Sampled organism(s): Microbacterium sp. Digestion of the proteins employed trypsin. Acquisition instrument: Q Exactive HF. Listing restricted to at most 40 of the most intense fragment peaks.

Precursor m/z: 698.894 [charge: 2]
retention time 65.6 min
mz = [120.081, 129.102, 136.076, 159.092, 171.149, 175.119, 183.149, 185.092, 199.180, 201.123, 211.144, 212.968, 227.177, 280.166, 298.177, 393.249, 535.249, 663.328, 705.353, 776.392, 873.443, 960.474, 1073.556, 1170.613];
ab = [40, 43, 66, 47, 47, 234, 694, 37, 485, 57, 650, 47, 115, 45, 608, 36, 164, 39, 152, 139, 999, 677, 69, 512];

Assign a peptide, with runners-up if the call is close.
LIPLSPAGLGSTDR
ID confidence: very high

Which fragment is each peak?
873.443 y9 | 183.149 int(IP-CO) | 960.474 y10 | 211.144 int(IP) | 298.177 int(PLS) | 1170.613 y12 | 199.180 a2 | 175.119 y1 | 535.249 y5 | 705.353 y7 | 776.392 y8 | 227.177 b2 | 1073.556 y11 | 201.123 int(LS) | 280.166 int(PLS-H2O) | 185.092 int(SP)

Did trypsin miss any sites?
No missed sites.